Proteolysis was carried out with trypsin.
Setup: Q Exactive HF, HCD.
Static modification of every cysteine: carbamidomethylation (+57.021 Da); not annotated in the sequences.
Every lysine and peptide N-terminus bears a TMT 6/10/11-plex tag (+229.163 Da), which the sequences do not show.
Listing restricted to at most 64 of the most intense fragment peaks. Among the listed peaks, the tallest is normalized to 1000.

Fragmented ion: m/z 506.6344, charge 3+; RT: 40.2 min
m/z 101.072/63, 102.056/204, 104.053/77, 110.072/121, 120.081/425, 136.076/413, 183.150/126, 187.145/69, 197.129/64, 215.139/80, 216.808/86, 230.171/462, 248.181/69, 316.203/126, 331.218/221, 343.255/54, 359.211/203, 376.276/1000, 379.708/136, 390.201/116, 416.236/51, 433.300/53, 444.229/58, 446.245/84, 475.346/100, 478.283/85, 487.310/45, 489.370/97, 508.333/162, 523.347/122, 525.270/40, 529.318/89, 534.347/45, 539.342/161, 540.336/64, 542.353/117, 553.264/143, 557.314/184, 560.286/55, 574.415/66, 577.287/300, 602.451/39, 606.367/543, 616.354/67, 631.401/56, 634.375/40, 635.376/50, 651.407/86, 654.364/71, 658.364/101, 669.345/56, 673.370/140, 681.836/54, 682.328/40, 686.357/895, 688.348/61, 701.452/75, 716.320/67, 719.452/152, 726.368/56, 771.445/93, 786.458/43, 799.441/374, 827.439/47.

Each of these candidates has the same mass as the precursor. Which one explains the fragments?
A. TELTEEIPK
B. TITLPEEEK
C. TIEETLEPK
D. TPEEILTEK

D, TPEEILTEK.

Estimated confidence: 99%
Identified fragments:
* 376.276 = y1
* 686.357 = b4
* 606.367 = y3
* 230.171 = cleaved tag
* 799.441 = b5
* 331.218 = b1
* 102.056 = imm. E
* 557.314 = b3
* 719.452 = y4
* 658.364 = a4
* 771.445 = a5
* 529.318 = a3
* 487.310 = y2-H2O